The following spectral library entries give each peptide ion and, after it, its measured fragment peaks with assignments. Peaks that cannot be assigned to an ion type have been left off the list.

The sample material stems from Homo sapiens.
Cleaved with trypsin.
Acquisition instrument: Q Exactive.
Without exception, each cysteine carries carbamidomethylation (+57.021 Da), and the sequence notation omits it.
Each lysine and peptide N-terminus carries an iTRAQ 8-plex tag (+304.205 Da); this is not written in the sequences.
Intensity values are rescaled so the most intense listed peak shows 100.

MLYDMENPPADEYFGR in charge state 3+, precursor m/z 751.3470
102.055/23[imm. E] 104.053/36[imm. M] 136.076/53[imm. Y] 175.119/36[y_1] 266.150/19[PPA internal] 284.124/17[PAD internal] 436.250/92[b_1] 477.720/26[y_8²⁺] 526.246/47[y_9²⁺] 542.272/29[y_4]
549.334/56[b_2] 671.314/49[y_5] 712.399/20[b_3] 786.342/26[y_6] 827.424/100[b_4] 857.378/30[y_7] 954.431/89[y_8] 958.461/18[b_5] 1051.489/53[y_9]
Certainty: very strong, 99%

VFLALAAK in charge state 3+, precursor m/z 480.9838
157.134/15[LA-CO internal] 185.129/12[LA internal] 376.285/10[a_1] 404.277/82[b_1] 451.315/59[y_1] 522.352/49[y_2] 551.346/100[b_2] 593.389/31[y_3] 636.434/10[a_3] 664.430/71[b_3]
707.474/6[a_4] 735.468/79[b_4] 848.550/6[b_5]
Certainty: very strong, 99%

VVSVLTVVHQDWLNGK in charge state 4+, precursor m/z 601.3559
110.072/73[imm. H] 159.092/39[imm. W] 237.135/12[VH internal] 266.125/10[HQ internal] 305.209/32[whole tag] 376.283/15[a_1] 381.152/20[HQD internal] 404.278/100[b_1] 451.315/40[y_1] 503.346/28[b_2]
508.336/50[y_2] 572.368/39[b_3-H2O] 622.379/22[y_3] 671.437/19[b_4-H2O] 689.448/25[b_4] 741.434/32[b_11²⁺] 802.533/10[b_5] 885.567/12[b_6-H2O] 984.633/11[b_7-H2O] 1101.717/12[b_8]
Certainty: very strong, 99%

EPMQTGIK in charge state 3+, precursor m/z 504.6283
101.071/12[imm. Q] 104.053/6[imm. M] 305.209/11[whole tag] 357.159/7[PMQ internal] 406.257/6[a_1] 434.252/100[b_1] 451.315/54[y_1] 531.305/17[b_2] 564.400/8[y_2] 621.421/11[y_3]
634.354/7[a_3] 662.346/16[b_3] 722.470/7[y_4]
Certainty: very strong, 99%